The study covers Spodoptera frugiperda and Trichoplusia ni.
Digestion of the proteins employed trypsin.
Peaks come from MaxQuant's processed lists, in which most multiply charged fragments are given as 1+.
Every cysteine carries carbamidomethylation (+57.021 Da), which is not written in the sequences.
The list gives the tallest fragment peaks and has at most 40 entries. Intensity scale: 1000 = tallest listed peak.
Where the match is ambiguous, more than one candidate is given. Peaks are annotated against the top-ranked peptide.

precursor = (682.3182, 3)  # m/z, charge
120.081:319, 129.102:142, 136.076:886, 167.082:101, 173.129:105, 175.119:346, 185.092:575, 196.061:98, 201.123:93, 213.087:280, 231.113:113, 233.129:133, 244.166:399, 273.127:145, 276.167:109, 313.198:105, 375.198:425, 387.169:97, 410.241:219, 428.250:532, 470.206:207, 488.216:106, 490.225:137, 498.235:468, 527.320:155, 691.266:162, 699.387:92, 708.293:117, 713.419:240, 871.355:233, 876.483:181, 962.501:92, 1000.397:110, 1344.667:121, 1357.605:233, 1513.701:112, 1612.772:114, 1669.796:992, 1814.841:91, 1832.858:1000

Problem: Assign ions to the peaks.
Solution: 175.119 (y1 +R), 375.198 (y3 +AE), 490.225 (y4 +D), 708.293 (y5 +W(+31.99)), 871.355 (y6 +Y), 1000.397 (y7 +E), 1357.605 (y10 +PLF), 1513.701 (y11 +R), 1612.772 (y12 +V), 1669.796 (y13 +G), 1832.858 (y14 +Y), 213.087 (b2 +DP), 691.266 (y5-NH3), 1814.841 (y14-H2O), 185.092 (a2), 313.198 (int. GVR), 120.081 (Imm-F), 136.076 (Imm-Y)

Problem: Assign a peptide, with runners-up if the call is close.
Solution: {"DPYGVRPLFEYW(+31.99)DAER": "90%"}

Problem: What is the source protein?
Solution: Asparagine synthetase [glutamine-hydrolyzing] (SFRICE_007934, A0A2H1V6T3, Spodoptera frugiperda), residues 144 to 159 (other genes whose proteins hold it: 1).

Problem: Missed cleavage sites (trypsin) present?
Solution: None were missed.

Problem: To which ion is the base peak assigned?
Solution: The ion observed at m/z 1832.858 is y14. It represents the last 14 residues (YGVRPLFEYWDAER), charge 1+.

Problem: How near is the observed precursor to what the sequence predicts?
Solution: Theoretical m/z = 682.3182, thus error = +0.1 ppm.